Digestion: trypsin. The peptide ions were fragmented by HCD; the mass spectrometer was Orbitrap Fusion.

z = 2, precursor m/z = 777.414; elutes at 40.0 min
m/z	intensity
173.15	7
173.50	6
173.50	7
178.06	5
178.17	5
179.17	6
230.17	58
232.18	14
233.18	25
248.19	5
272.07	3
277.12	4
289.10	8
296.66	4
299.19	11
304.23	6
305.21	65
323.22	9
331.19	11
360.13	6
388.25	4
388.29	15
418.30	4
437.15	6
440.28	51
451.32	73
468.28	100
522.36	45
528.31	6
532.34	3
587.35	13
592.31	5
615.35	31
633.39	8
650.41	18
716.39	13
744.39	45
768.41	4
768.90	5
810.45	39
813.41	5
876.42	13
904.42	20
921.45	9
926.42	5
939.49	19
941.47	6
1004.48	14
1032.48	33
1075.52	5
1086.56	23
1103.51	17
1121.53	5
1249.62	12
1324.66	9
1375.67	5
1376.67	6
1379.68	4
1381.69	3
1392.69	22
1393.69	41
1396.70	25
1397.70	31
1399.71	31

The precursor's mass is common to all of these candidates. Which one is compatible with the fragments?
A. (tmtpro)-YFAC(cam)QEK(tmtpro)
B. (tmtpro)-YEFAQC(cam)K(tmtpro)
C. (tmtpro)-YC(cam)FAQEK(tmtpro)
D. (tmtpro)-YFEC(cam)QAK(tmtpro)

Pick D, (tmtpro)-YFEC(cam)QAK(tmtpro). Matches (b and y ions) = 6 for A, 6 for B, 4 for C and 12 for D.

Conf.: 99%
Assignments: 451.32 = y1; 522.36 = y2; 650.41 = y3; 810.45 = y4; 939.49 = y5; 1086.56 = y6; 468.28 = b1; 615.35 = b2; 744.39 = b3; 904.42 = b4; 1032.48 = b5; 1103.51 = b6; 633.39 = y3-NH3; 440.28 = a1; 587.35 = a2; 716.39 = a3; 876.42 = a4; 1004.48 = a5; 1075.52 = a6; 768.41 = precursor-H2O^2; 768.90 = precursor-NH3^2; 277.12 = FE internal; 289.10 = C(cam)Q internal; 360.13 = C(cam)QA internal; 437.15 = FEC(cam) internal; 305.21 = tag ion